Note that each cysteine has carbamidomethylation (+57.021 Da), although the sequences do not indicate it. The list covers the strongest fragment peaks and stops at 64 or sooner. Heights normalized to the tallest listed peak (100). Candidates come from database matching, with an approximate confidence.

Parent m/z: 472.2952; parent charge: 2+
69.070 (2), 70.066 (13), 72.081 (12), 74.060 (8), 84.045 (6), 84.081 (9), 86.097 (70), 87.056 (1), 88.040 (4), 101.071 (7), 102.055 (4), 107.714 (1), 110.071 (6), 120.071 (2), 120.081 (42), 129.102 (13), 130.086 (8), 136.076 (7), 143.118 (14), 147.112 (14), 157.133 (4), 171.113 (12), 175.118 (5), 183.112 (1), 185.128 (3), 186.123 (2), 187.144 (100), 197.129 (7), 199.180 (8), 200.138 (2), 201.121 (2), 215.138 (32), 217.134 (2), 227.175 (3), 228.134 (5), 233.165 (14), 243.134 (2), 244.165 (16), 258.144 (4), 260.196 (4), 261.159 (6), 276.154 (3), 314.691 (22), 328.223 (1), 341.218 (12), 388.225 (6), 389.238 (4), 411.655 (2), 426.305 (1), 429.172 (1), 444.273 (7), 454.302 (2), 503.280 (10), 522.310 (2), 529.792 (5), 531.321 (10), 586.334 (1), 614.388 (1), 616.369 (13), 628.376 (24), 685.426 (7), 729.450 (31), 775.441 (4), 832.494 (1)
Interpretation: TLLINLEK
Match probability: 99%
Modifications: none; Molecular formula: C43H78N10O13; Calculated mass: 942.5750 Da; Explained intensity: 57%; Bonds covered: 6 of 7; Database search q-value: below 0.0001; Protein: Nuclear migration protein nudC (100114153, A0A7M7IMM4); Order not shown by the fragments: T1-L2
What each peak is:
a1 74.060
Imm-E-H2O 84.045
Imm-K-NH3 84.081
Imm-L/I 86.097
Imm-N 87.056
Imm-E 102.055
y1-H2O 129.102
y1-NH3 130.086
y1 147.112
a2 187.144
b2-H2O 197.129
internal LL-CO 199.180
internal IN-CO 200.138
b2 215.138
internal LL 227.175
internal IN 228.134
internal LE 243.134
y2-H2O 258.144
y2 276.154
b3 328.223
internal LIN 341.218
y3 389.238
internal LLIN 454.302
y4 503.280
y5 616.369
y6 729.450

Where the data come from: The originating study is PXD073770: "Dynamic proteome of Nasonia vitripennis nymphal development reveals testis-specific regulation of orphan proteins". In terms of species, the sample is from Nasonia vitripennis. The proteins were cleaved with trypsin. Which instrument? Q Exactive HF.